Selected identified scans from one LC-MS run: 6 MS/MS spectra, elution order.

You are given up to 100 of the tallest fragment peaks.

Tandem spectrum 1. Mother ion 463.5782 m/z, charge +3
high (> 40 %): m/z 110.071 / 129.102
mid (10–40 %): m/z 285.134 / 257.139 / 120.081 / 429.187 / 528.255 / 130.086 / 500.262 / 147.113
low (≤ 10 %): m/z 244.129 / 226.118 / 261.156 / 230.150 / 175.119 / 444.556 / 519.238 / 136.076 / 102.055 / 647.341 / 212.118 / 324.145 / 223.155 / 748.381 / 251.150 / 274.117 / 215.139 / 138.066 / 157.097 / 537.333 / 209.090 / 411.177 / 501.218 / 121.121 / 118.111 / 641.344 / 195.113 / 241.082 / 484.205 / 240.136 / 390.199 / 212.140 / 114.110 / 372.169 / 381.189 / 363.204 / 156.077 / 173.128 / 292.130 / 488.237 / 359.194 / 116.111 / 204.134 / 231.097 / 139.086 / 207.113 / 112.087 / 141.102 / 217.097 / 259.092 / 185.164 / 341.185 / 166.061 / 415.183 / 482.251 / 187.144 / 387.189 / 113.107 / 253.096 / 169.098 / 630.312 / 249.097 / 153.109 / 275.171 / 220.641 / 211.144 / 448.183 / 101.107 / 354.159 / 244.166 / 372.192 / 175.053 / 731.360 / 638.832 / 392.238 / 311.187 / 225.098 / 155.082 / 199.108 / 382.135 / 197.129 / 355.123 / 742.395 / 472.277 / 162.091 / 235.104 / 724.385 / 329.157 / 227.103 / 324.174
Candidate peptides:
1. HFSGVLTKEENK [0.99]
What each peak is: Imm-H = 110.07 | y1-H2O = 129.10 | b2 = 285.13 | a2 = 257.14 | Imm-F = 120.08 | b4 = 429.19 | b5 = 528.26 | y1-NH3 = 130.09 | b9++ = 500.26 | y1 = 147.11 | y2-NH3 = 244.13 | y2 = 261.16 | int(TK) = 230.15 | y4 = 519.24 | Imm-E = 102.06 | y5 = 647.34 | y6 = 748.38 | int(FSG-H2O) = 274.12 | int(LT) = 215.14 | int(GV) = 157.10 | b4-H2O = 411.18 | b6 = 641.34 | int(EE-H2O) = 241.08 | y3 = 390.20 | int(TK-H2O) = 212.14 | b3 = 372.17 | int(FSG) = 292.13 | int(TKEE) = 488.24 | int(TKE) = 359.19 | int(EE-CO) = 231.10 | int(EE) = 259.09 | int(TKE-H2O) = 341.19 | int(LT-CO) = 187.14 | int(KEE) = 387.19 | y5-NH3 = 630.31 | Imm-K = 101.11 | b3-H2O = 354.16 | y3-H2O = 372.19 | y6-NH3 = 731.36 | int(LT-H2O) = 197.13 | b7 = 742.40 | int(LTKE) = 472.28 | b7-H2O = 724.39 | y5++ = 324.17

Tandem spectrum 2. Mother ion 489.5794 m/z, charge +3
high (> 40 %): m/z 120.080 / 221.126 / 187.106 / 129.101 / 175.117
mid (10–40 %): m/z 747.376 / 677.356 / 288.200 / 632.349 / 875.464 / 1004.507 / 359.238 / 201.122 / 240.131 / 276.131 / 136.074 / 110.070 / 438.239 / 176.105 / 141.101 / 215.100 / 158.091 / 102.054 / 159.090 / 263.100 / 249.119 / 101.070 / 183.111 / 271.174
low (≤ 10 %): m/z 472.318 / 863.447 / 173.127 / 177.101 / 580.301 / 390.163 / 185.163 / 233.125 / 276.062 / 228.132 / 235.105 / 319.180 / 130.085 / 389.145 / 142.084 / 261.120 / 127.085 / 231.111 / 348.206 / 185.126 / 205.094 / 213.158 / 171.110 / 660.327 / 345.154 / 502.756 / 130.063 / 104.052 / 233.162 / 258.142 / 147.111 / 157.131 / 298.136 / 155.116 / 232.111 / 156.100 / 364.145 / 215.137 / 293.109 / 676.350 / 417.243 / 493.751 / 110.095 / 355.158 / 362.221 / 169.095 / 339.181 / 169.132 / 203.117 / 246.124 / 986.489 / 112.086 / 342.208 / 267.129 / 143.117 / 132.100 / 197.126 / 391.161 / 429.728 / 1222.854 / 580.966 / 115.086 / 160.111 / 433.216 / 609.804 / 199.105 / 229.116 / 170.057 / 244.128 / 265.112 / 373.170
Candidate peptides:
1. TFDVEKDC[Carbamidomethyl]IALR [0.99]
What each peak is: Imm-F = 120.08 | a2 = 221.13 | int(DV-CO) = 187.11 | y1 = 175.12 | y6 = 747.38 | y2 = 288.20 | y5 = 632.35 | y7 = 875.46 | y8 = 1004.51 | y3 = 359.24 | int(VE-CO) = 201.12 | int(EK-H2O) = 240.13 | y7++ = 438.24 | int(DV) = 215.10 | y1-NH3 = 158.09 | Imm-E = 102.05 | int(FD) = 263.10 | b2 = 249.12 | y2-NH3 = 271.17 | y4 = 472.32 | int(DC[Carbamidomethyl]) = 276.06 | int(FD-CO) = 235.11 | int(DC[Carbamidomethyl]I) = 389.15 | b2-H2O = 231.11 | int(IA) = 185.13 | int(C[Carbamidomethyl]IA) = 345.15 | y8++ = 502.76 | int(EK) = 258.14 | int(IA-CO) = 157.13 | b3 = 364.15 | y8-H2O++ = 493.75 | int(EKD-H2O) = 355.16 | y8-H2O = 986.49 | Imm-R-NH3 = 112.09 | y3-NH3 = 342.21 | y7-NH3++ = 429.73 | y10++ = 609.80 | int(VE) = 229.12 | int(KD) = 244.13 | int(EKD) = 373.17

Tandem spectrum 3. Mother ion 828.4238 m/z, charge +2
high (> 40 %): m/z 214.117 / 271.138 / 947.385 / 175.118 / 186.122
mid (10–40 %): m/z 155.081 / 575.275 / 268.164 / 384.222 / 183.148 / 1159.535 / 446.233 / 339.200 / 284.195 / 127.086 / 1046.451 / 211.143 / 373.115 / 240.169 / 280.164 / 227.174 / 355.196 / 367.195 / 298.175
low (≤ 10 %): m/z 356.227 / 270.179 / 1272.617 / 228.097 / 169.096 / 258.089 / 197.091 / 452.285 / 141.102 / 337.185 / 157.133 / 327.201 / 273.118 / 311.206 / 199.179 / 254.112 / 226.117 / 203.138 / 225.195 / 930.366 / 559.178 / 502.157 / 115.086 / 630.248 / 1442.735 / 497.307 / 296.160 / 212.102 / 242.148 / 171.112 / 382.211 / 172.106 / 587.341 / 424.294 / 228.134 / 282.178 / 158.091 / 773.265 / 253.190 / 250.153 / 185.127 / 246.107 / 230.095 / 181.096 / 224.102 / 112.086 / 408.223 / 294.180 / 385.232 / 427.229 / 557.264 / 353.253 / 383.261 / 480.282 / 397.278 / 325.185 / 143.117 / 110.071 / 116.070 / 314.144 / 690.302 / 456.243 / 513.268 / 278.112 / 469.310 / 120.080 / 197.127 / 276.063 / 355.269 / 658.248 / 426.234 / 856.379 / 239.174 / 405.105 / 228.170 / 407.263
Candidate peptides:
1. NVGLILVPC[Carbamidomethyl]DEGVDR [0.99]
What each peak is: b2 = 214.12 | b3 = 271.14 | y8 = 947.39 | y1 = 175.12 | a2 = 186.12 | y5 = 575.28 | b4 = 384.22 | y10 = 1159.54 | y4 = 446.23 | int(GLI) = 284.20 | y9 = 1046.45 | int(PC[Carbamidomethyl]D) = 373.12 | int(LI) = 227.17 | b4-NH3 = 367.20 | a4 = 356.23 | int(VGL) = 270.18 | y11 = 1272.62 | int(PC[Carbamidomethyl]) = 258.09 | b2-NH3 = 197.09 | y2-NH3 = 273.12 | int(LI-CO) = 199.18 | b3-NH3 = 254.11 | y8-NH3 = 930.37 | int(PC[Carbamidomethyl]DEG) = 559.18 | int(PC[Carbamidomethyl]DE) = 502.16 | y13 = 1442.74 | b5 = 497.31 | int(GL) = 171.11 | y1-NH3 = 158.09 | int(PC[Carbamidomethyl]-CO) = 230.10 | Imm-R-NH3 = 112.09 | y5-H2O = 557.26 | int(VGLI) = 383.26 | b5-NH3 = 480.28 | int(GLIL) = 397.28 | int(GL-CO) = 143.12 | y6 = 690.30 | a5 = 469.31 | int(VP) = 197.13 | int(C[Carbamidomethyl]D) = 276.06 | int(PC[Carbamidomethyl]DEGV) = 658.25 | int(C[Carbamidomethyl]DE) = 405.11

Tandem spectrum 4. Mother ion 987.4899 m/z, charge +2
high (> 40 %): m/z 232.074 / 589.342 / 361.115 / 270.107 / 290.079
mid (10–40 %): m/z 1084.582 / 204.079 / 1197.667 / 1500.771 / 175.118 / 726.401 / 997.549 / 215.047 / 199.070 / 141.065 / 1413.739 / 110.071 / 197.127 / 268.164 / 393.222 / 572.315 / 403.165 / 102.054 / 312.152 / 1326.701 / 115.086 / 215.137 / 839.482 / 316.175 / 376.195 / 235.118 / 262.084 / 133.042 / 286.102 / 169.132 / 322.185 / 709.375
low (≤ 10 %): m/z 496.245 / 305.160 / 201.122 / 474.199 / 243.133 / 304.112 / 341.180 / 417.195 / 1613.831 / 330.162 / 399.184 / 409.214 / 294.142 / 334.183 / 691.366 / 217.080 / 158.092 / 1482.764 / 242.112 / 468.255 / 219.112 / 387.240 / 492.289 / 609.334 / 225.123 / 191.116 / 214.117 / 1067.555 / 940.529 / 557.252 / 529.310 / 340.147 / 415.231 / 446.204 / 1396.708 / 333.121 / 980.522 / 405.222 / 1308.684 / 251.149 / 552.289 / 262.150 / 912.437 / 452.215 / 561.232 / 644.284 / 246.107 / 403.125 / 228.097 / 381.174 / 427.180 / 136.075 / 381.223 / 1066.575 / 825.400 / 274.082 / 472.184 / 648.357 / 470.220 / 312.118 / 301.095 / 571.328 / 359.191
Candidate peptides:
1. AC[Carbamidomethyl]ELSSELSGTIHPVAFR [0.99]
What each peak is: b2 = 232.07 | y5 = 589.34 | b3 = 361.12 | int(C[Carbamidomethyl]E) = 290.08 | y10 = 1084.58 | a2 = 204.08 | y11 = 1197.67 | y14 = 1500.77 | y1 = 175.12 | y6 = 726.40 | y9 = 997.55 | int(SE-H2O) = 199.07 | y13 = 1413.74 | Imm-H = 110.07 | int(PV) = 197.13 | int(PVA) = 268.16 | y3 = 393.22 | y5-NH3 = 572.32 | int(C[Carbamidomethyl]EL) = 403.17 | Imm-E = 102.05 | int(ELS-H2O) = 312.15 | y12 = 1326.70 | int(TI) = 215.14 | y7 = 839.48 | y3-NH3 = 376.20 | int(HP) = 235.12 | int(C[Carbamidomethyl]E-CO) = 262.08 | Imm-C(cam) = 133.04 | int(SSE-H2O) = 286.10 | int(PV-CO) = 169.13 | y2 = 322.19 | y6-NH3 = 709.38 | y2-NH3 = 305.16 | int(LS) = 201.12 | b4 = 474.20 | int(EL) = 243.13 | int(SSE) = 304.11 | int(ELSS) = 417.20 | int(ELS) = 330.16 | int(GTIH) = 409.21 | int(HPV) = 334.18 | int(SE) = 217.08 | y1-NH3 = 158.09 | y14-H2O = 1482.76 | int(AF) = 219.11 | y4 = 492.29 | int(EL-H2O) = 225.12 | int(AF-CO) = 191.12 | y10-NH3 = 1067.56 | y8 = 940.53 | int(PVAF) = 415.23 | a4 = 446.20 | y13-NH3 = 1396.71 | a3 = 333.12 | y9-NH3 = 980.52 | int(HPVA) = 405.22 | int(IH) = 251.15 | b5 = 561.23 | int(SGT) = 246.11 | int(SGT-H2O) = 228.10 | y10-H2O = 1066.58 | int(LSGT) = 359.19

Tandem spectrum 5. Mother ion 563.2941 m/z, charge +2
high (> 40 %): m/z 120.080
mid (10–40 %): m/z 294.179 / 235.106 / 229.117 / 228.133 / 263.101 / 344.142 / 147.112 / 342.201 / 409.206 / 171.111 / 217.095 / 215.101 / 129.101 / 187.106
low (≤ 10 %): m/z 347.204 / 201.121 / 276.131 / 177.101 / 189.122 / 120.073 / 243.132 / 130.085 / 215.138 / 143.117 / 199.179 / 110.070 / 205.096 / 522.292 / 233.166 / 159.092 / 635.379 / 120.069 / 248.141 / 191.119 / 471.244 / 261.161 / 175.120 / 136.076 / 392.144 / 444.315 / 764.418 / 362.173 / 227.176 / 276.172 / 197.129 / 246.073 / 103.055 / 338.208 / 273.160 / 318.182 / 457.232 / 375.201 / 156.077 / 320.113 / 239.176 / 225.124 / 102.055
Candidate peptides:
1. FDVELIDFK [0.99]
What each peak is: Imm-F = 120.08 | y2 = 294.18 | a2 = 235.11 | int(VE) = 229.12 | b2 = 263.10 | int(DVE) = 344.14 | y1 = 147.11 | int(VEL) = 342.20 | y3 = 409.21 | int(DV) = 215.10 | y1-H2O = 129.10 | int(DV-CO) = 187.11 | int(VE-CO) = 201.12 | int(EL) = 243.13 | y1-NH3 = 130.09 | int(EL-CO) = 215.14 | int(LI-CO) = 199.18 | y4 = 522.29 | y5 = 635.38 | int(ELID) = 471.24 | y6 = 764.42 | b3 = 362.17 | int(LI) = 227.18 | y2-H2O = 276.17 | int(EL-H2O) = 225.12 | Imm-E = 102.06

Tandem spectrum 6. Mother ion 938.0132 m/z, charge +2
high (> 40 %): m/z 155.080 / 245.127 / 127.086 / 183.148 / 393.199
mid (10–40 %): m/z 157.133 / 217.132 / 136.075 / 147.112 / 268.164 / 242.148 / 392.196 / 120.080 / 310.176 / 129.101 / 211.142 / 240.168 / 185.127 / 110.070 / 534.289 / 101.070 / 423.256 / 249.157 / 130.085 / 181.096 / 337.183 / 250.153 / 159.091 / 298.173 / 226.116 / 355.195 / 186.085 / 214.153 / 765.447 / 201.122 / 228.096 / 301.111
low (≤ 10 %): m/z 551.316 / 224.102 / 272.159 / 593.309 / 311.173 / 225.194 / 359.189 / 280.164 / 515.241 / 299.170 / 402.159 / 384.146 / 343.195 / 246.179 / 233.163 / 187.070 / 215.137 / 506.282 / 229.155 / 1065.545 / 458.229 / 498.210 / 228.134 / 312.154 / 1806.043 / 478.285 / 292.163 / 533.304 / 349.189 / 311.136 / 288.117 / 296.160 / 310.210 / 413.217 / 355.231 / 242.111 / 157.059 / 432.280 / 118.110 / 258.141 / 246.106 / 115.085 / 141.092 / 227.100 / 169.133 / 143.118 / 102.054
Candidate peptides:
1. AIGPLSSALNADTLQLYK [0.90]
What each peak is: a2 = 157.13 | Imm-Y = 136.08 | y1 = 147.11 | int(IGP) = 268.16 | b3 = 242.15 | y2 = 310.18 | y1-H2O = 129.10 | b2 = 185.13 | y4-NH3 = 534.29 | Imm-Q = 101.07 | y3 = 423.26 | y1-NH3 = 130.09 | int(PLS) = 298.17 | int(GPLS) = 355.20 | a3 = 214.15 | y6 = 765.45 | int(SSA-H2O) = 228.10 | int(NAD) = 301.11 | y4 = 551.32 | int(SAL) = 272.16 | int(LSSA) = 359.19 | int(PLS-H2O) = 280.16 | int(ALN) = 299.17 | int(NADT) = 402.16 | int(TLQ) = 343.20 | y9 = 1065.55 | y2-H2O = 292.16 | y4-H2O = 533.30 | int(ADT) = 288.12 | int(LQL) = 355.23 | int(SSA) = 246.11

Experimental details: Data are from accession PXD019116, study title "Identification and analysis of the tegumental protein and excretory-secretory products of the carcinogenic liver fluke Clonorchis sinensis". The study's record names Rattus norvegicus and Clonorchis sinensis. Sample details: time: adult stage. Proteins were proteolysed with trypsin. Note that the instrument was LTQ Orbitrap Elite.